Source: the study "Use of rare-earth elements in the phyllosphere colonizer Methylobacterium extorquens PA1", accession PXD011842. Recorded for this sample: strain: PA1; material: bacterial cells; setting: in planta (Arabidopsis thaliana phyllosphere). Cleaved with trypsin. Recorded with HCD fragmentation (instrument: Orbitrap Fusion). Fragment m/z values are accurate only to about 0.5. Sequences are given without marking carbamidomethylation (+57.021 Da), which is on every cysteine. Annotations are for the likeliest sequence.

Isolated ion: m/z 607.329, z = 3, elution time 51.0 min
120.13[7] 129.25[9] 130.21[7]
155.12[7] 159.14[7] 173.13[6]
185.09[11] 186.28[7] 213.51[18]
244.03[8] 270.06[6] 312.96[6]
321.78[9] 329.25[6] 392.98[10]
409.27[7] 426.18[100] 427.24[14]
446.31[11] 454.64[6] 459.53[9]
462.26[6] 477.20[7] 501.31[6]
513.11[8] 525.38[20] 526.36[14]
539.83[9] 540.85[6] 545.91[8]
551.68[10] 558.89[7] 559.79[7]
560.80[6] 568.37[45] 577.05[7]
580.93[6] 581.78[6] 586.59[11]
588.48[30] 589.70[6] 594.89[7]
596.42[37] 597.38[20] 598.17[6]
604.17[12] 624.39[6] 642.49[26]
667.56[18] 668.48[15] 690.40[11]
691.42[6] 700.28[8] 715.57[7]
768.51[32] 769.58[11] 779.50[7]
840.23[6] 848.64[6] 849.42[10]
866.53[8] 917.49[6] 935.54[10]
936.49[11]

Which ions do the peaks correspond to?
329.25 [y3 +GPR], 426.18 [y4 +P], 525.38 [y5 +V], 596.42 [y6 +A], 667.56 [y7 +A], 768.51 [y8 +T], 779.50 [b8], 866.53 [b9 +S], 477.20 [b10^2 +S], 409.27 [y4-NH3], 690.40 [b7-H2O], 935.54 [b10-H2O], 568.37 [b12-H2O^2], 427.24 [y4 M+1], 691.42 [b7-H2O M+1], 769.58 [y8 M+1]

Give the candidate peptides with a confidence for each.
ETGVHLAASSVTAAVPGPR
Assignment confidence: 0.99
Close rivals: n/a

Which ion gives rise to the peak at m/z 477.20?
The ion b10^2 accounts for m/z 477.20: the first 10 residues (ETGVHLAASS), charge 2+.

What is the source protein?
Putative ubiquinone biosynthesis hydroxylase/monooxygenase (TK0001_3840, A0A2N9AT22), residues 142 to 160.

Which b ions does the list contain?
b8, b9 and b10.